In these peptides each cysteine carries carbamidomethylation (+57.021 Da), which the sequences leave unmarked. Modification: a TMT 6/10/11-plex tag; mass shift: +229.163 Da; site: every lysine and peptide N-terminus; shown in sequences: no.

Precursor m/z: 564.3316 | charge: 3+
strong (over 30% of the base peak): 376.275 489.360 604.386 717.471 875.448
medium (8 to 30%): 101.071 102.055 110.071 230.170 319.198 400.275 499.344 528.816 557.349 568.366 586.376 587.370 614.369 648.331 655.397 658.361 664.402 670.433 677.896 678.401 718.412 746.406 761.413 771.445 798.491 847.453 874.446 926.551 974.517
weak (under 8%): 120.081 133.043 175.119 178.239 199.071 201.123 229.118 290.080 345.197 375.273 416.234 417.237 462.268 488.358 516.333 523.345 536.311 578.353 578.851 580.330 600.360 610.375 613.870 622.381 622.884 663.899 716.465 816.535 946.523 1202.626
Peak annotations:
102.055,imm. E
133.043,imm. C(cam)
201.123,internal-EV-CO
229.118,internal-EV
230.170,tag ion
290.080,internal-CE
376.275,y1
400.275,b2
489.360,y2
499.344,b3
568.366,b4-H2O
586.376,b4
604.386,y3
717.471,y4
718.412,a5
746.406,b5
816.535,y5
847.453,a6
875.448,b6
946.523,a7
974.517,b7
1202.626,b9
Candidates:
  LGVSCEVIDLK - 0.99
Modifications: only the fixed ones
Formula: C69[13C]8H133N15[15N]2O22S
Error: -0.7 ppm
Matched intensity: 58%
Backbone bonds with an ion: 9 of 10
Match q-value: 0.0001
From protein: 3-methyl-2-oxobutanoate dehydrogenase (2-methylpropanoyl-transferring) (BCKDHB, A0ABI7XGS7)
Precursor neutral mass: 1689.973 Da
Stretches of unproven order: L1-G2

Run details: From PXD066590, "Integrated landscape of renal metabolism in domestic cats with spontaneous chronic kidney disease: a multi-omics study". Sampled organism(s): Felis catus. The sample: material: kidney medulla. Enzyme: trypsin. The mass spectrometer was Orbitrap Fusion Lumos.